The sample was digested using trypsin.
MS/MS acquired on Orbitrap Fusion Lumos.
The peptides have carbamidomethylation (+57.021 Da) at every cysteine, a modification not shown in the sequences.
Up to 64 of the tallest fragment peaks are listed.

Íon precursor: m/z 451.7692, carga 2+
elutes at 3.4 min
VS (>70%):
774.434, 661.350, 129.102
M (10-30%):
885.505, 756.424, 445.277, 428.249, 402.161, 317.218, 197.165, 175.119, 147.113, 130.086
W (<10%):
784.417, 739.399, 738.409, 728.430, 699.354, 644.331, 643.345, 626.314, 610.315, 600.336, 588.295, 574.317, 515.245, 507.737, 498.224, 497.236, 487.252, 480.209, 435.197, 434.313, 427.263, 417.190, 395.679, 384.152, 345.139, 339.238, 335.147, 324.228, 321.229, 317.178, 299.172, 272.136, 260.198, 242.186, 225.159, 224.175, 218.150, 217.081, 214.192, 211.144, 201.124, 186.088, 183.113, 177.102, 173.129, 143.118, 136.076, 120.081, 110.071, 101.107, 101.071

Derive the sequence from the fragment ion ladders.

Precursor neutral mass is 901.524 Da (m/z 451.7692, charge state 2+).

y series (read from the C-terminus; start 19.018, water plus a proton):
y1 147.113: +128.095 = K
y2 260.198: +113.085 = L/I
y3 317.218: +57.020 = G
y4 445.277: +128.059 = Q
y5 574.317: +129.040 = E
y6 661.350: +87.033 = S
y7 774.434: +113.084 = L/I
What is left from the last y ion to MH+: 128.10 = K

The b series goes from the N-terminus, and its starting value is a proton (1.007):
b2 242.186: +241.179 = a gap that could be K + L/I
b ion 643.345: +401.159 = an unread stretch
b ion 756.424: +113.079 = L/I
Spacing between the final b ion and MH+ minus water: 128.10 = K

KLSEQGLK, calculated mass 901.523 Da, is the peptide that was matched. Note that the steps do not separate L from I.

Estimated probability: 99%
Marked peaks: 147.113 [y1]; 260.198 [y2]; 317.218 [y3]; 445.277 [y4]; 574.317 [y5]; 661.350 [y6]; 774.434 [y7]; 242.186 [b2]; 643.345 [b6]; 756.424 [b7]; 129.102 [y1-H2O]; 130.086 [y1-NH3]; 427.263 [y4-H2O]; 428.249 [y4-NH3]; 224.175 [b2-H2O]; 225.159 [b2-NH3]; 626.314 [b6-NH3]; 738.409 [b7-H2O]; 739.399 [b7-NH3]; 101.107 [a1]; 214.192 [a2]; 728.430 [a7]; 173.129 [internal LS-CO]; 183.113 [internal LS-H2O]; 186.088 [internal QG]; 201.124 [internal LS]; 217.081 [internal SE]; 299.172 [internal QGL]; 345.139 [internal SEQ]; 402.161 [internal SEQG]; 101.071 [immonium Q]